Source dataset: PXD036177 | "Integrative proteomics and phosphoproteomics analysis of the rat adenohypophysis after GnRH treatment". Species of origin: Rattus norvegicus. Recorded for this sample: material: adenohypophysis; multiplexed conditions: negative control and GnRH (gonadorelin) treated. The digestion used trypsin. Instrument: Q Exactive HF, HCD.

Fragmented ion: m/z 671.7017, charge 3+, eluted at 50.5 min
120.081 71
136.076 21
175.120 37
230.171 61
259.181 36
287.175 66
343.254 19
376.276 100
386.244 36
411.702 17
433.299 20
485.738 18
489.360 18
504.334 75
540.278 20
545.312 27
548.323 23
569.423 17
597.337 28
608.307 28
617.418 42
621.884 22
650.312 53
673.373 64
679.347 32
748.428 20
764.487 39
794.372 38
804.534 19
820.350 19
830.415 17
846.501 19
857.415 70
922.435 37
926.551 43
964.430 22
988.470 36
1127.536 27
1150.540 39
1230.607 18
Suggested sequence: (+229.16)-AFC(+57.02)ADQLDVFLQK(+229.16) (prob. 0.99)
Mods: a TMT 6/10/11-plex tag on the N-terminus, carbamidomethylation on C3 and a TMT 6/10/11-plex tag on K13
Monoisotopic mass: 2012.0807 Da
Error: +1.3 ppm
Cleavages seen: 9 of 12
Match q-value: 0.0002
Source protein: RNA binding motif protein 27 (Rbm27, A0ABK0L4J7)
Position in protein: 47-59
Observed mass: 2012.083 Da
Order not fixed by the main ion series: A1-C3, L7-D8
Assignments:
376.28  y1
504.33  y2
617.42  y3
764.49  y4
608.31  b3
679.35  b4
794.37  b5
922.44  b6
1150.54  b8
120.08  imm(F)
230.17  cleaved tag